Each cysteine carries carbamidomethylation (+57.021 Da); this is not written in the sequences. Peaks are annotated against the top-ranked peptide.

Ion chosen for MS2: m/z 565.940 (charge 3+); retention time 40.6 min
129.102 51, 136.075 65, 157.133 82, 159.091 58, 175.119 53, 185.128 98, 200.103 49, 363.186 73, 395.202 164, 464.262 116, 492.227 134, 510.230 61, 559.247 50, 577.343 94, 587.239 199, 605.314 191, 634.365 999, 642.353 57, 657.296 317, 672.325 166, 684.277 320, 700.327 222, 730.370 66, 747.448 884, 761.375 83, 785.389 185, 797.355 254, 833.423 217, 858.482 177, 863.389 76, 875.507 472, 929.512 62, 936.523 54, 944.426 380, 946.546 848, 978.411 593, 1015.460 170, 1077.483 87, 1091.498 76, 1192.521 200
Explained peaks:
363.186 y3 +SEK
492.227 y4 +E
605.314 y5 +I
833.423 y7 +DL
587.239 b5
700.327 b6 +I
863.389 b7 +Y
978.411 b8 +D
1091.498 b9 +L
129.102 y1-H2O
559.247 a5
672.325 a6
136.075 immonium Y
Peptide call: DADREIYDLIESEK - confident, 99%
Formula: C72H114N18O29 | Monoisotopic mass: 1694.7999 Da | Matched intensity: 25% | Cleavages seen: 7 of 13 | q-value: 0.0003 | Observed mass: 1694.798 Da | Order taken from the database: D1-E5, S12-K14

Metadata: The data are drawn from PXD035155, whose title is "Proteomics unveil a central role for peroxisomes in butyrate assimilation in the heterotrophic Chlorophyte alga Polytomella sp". The specimen is from Polytomella sp. SAG 198.80. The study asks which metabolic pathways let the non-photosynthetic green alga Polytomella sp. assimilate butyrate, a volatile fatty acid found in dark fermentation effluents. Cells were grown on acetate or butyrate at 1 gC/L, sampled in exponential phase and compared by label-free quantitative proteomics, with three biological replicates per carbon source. Sample conditions: strain: SAG 198.80; material: cells; medium: HBP medium with butyrate (1 gC/L); time: exponential growth phase. Protein digestion was performed with trypsin. Which instrument? Q Exactive HF.